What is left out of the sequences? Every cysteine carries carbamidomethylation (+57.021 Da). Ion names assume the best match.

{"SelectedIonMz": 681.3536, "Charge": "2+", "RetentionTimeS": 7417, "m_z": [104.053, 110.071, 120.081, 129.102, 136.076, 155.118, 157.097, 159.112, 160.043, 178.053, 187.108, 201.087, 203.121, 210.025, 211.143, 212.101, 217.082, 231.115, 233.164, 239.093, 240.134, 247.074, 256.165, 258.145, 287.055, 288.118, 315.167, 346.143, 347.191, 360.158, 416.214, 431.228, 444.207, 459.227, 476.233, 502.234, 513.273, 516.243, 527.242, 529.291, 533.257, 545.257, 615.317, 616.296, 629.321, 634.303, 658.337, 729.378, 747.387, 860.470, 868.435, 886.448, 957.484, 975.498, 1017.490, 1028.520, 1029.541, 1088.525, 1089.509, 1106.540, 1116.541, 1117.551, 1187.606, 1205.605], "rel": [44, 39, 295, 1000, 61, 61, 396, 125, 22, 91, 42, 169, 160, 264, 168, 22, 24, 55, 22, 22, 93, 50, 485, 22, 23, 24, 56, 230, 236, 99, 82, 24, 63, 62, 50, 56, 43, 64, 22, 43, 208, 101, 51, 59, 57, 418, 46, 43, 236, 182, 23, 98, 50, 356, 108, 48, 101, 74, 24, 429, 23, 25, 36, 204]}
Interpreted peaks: 347.19: y3, 476.23: y4, 533.26: y5, 634.30: y6, 747.39: y7, 860.47: y8, 975.50: y9, 1106.54: y10, 1205.61: y11, 157.10: b2, 256.17: b3, 502.23: b5, 615.32: b6, 201.09: y2-H2O, 616.30: y6-H2O, 729.38: y7-H2O, 957.48: y9-H2O, 1088.53: y10-H2O, 1089.51: y10-NH3, 545.26: y10-NH3++, 1187.61: y11-H2O, 129.10: a2, 203.12: int(VM-CO), 231.12: int(VM), 240.13: int(EK-H2O), 247.07: int(MD), 258.15: int(EK), 288.12: int(TGE), 315.17: int(GEK), 346.14: int(VMD), 360.16: int(MDL), 416.21: int(TGEK), 444.21: int(GEKE), 459.23: int(VMDL), 104.05: Imm-M
Putative peptide: GVVMDLLTGEKEA
Confidence in the match: 99%
Formula: C58H100N14O21S
Calculated mass: 1360.6908 Da
Explained intensity: 75%
Bonds covered: 9 of 12
Measured neutral mass: 1360.693 Da

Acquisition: The sample was obtained from Arabidopsis thaliana. Recorded for this sample: strain: Col-0; material: flower buds. The protease here was trypsin. Instrument for these spectra: Q Exactive.